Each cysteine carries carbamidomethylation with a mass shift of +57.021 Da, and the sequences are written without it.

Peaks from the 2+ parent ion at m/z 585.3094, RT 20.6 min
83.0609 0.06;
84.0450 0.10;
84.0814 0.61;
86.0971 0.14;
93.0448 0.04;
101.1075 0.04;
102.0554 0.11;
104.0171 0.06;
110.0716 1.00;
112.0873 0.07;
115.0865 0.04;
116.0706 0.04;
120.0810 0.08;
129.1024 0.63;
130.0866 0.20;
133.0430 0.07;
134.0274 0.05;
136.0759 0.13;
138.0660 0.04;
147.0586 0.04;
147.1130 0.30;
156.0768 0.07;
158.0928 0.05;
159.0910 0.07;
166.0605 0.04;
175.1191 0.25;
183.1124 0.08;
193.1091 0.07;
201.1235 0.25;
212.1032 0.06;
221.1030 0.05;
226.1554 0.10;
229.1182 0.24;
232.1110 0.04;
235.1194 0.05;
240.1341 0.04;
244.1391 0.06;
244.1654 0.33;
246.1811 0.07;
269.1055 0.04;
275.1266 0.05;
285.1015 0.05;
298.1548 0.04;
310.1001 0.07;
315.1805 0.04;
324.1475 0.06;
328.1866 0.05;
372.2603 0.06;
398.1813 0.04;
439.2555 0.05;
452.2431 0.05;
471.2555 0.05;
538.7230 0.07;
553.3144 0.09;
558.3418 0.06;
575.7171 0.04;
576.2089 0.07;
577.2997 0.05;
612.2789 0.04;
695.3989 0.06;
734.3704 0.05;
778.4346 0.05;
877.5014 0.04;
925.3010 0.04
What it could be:
#1 VEVM[+15.9949]HWKPK | 99%
PTMs: oxidation on M4
Elemental formula: C54H84N14O13S
Calculated monoisotopic mass: 1168.6063 Da
Mass error: -1.8 ppm
Intensity explained: 65%
Bond coverage: 7 of 8
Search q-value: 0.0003
From protein: procollagen-proline 4-dioxygenase (M513_11518, A0A085LRK3)
Protein positions: 329-337
Protein's organism: Trichuris suis
Precursor neutral mass: 1168.604 Da
Order not fixed by the main ion series: V1-E2
Explained peaks:
83.0609 0.06 [?];
84.0450 0.10 [E-H2O immonium];
84.0814 0.61 [K-NH3 immonium];
86.0971 0.14 [?];
93.0448 0.04 [?];
101.1075 0.04 [K immonium];
102.0554 0.11 [E immonium];
104.0171 0.06 [?];
110.0716 1.00 [H immonium];
112.0873 0.07 [?];
115.0865 0.04 [?];
116.0706 0.04 [?];
120.0810 0.08 [?];
129.1024 0.63 [y(1)-H2O];
130.0866 0.20 [y(1)-NH3];
133.0430 0.07 [?];
134.0274 0.05 [?];
136.0759 0.13 [?];
138.0660 0.04 [?];
147.0586 0.04 [?];
147.1130 0.30 [y(1)];
156.0768 0.07 [?];
158.0928 0.05 [?];
159.0910 0.07 [W immonium];
166.0605 0.04 [?];
175.1191 0.25 [?];
183.1124 0.08 [?];
193.1091 0.07 [?];
201.1235 0.25 [a(2)];
212.1032 0.06 [?];
221.1030 0.05 [?];
226.1554 0.10 [y(2)-H2O];
229.1182 0.24 [b(2)];
232.1110 0.04 [?];
235.1194 0.05 [?];
240.1341 0.04 [?];
244.1391 0.06 [?];
244.1654 0.33 [y(2)];
246.1811 0.07 [?];
269.1055 0.04 [?];
275.1266 0.05 [?];
285.1015 0.05 [?];
298.1548 0.04 [?];
310.1001 0.07 [?];
315.1805 0.04 [?];
324.1475 0.06 [?];
328.1866 0.05 [b(3)];
372.2603 0.06 [y(3)];
398.1813 0.04 [?];
439.2555 0.05 [y(7)-CH4SO^2+];
452.2431 0.05 [int(HWK)];
471.2555 0.05 [y(7)^2+];
538.7230 0.07 [?];
553.3144 0.09 [p-CH4SO^2+];
558.3418 0.06 [y(4)];
575.7171 0.04 [?];
576.2089 0.07 [?];
577.2997 0.05 [?];
612.2789 0.04 [b(5)];
695.3989 0.06 [y(5)];
734.3704 0.05 [?];
778.4346 0.05 [y(6)-CH4SO];
877.5014 0.04 [y(7)-CH4SO];
925.3010 0.04 [?]

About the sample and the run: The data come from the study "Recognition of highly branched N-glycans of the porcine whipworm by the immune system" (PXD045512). The material is from Trichuris suis. Enzymatic digestion was performed using trypsin. For these measurements the instrument was Q Exactive.